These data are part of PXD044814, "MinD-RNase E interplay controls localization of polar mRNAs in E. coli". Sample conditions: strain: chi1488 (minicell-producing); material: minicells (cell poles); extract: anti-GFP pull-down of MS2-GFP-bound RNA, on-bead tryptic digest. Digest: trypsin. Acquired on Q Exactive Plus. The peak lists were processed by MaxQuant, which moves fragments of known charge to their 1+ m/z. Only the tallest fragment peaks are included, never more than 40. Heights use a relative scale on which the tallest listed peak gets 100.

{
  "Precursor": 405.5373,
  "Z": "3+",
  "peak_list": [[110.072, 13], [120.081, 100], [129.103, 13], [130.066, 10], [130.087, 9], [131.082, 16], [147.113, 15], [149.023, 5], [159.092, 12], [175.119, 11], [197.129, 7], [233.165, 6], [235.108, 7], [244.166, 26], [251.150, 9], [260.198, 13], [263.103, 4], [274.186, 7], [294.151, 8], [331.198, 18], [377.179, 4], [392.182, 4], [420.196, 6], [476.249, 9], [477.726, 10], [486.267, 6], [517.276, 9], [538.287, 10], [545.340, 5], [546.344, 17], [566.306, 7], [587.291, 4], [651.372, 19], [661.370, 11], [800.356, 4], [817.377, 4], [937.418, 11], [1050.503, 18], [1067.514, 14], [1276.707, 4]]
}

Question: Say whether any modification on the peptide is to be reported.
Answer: No, nothing to report.

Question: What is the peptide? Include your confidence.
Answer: FLHDGQWSPK
Probability: 0.99
Close rivals: none found

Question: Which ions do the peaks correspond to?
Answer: imm H at 110.072 | imm F at 120.081 | y1-H2O at 129.103 | y1-NH3 at 130.087 | y1 at 147.113 | imm W at 159.092 | a2 at 233.165 | y2 at 244.166 | internal LH at 251.150 | y3 at 331.198 | y8++ at 477.726 | y4 at 517.276 | y7-NH3 at 800.356 | y7 at 817.377 | y8-NH3 at 937.418 | y9-NH3 at 1050.503

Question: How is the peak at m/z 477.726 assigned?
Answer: That's y8++ at m/z 477.726, in other words the last 8 residues (HDGQWSPK), charge 2+.

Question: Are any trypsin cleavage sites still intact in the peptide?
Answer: None were missed.

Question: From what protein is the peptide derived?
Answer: Threonine synthase (thrC, P00934), residues 282 to 291.

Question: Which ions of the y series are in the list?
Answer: y1, y2, y3, y4, y7 and y8.